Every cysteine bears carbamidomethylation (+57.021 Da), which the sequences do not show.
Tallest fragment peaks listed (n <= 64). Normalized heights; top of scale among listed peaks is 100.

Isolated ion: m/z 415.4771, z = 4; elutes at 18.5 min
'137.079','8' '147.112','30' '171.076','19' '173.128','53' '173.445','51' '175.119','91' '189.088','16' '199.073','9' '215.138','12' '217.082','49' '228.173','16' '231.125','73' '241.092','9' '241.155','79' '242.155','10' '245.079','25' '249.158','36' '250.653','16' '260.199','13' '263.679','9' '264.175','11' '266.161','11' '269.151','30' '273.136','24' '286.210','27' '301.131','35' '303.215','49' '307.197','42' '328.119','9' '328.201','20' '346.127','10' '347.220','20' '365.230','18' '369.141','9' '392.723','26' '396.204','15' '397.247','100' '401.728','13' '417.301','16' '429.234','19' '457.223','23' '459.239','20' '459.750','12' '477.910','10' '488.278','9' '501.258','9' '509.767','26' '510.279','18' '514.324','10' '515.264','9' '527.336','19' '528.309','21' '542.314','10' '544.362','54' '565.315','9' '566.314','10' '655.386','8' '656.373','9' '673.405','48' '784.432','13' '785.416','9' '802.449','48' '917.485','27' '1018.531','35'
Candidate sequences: {"VKHYITDEEQLKR": "confident"}
PTMs: none; Formula: C73H119N21O23; Calculated mass: 1657.8788 Da; Precursor mass error: +0.3 ppm; Share of listed intensity explained: 43%; Bonds covered: 10 of 12; Protein: Galactokinase (galK, Q8RHD0); Position in protein: 259-271; Taxon: Fusobacterium nucleatum; Measured neutral mass: 1657.879 Da; Residues whose order the peaks leave open: V1-K2, Q10-L11
What each peak is: 175.119 = y1 | 544.362 = y4 | 303.215 = y2 | 673.405 = y5 | 802.449 = y6 | 1018.531 = y8 | 917.485 = y7 | 509.767 = y8^2 | 392.723 = y6-H2O^2 | 459.239 = y7^2 | 347.220 = b3-H2O | 328.201 = y5-H2O^2 | 429.234 = b7^2 | 527.336 = y4-NH3 | 365.230 = b3 | 510.279 = b4-H2O | 228.173 = b2 | 401.728 = y6^2 | 784.432 = y6-H2O | 264.175 = y4-NH3^2 | 542.314 = int KHYI | 477.910 = y11^3 | 346.127 = int TDE | 566.314 = y9^2 | 501.258 = y8-NH3^2 | 785.416 = y6-NH3 | 328.119 = int TDE-H2O | 656.373 = y5-NH3 | 515.264 = int HYIT | 655.386 = y5-H2O

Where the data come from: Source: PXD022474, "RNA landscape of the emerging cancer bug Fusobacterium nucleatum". The sample material stems from Fusobacterium nucleatum subsp. nucleatum ATCC 23726. Experimental condition: strain: ATCC 23726. The peptides result from digestion with trypsin. The instrument in this experiment was Orbitrap Fusion; ions were fragmented by HCD.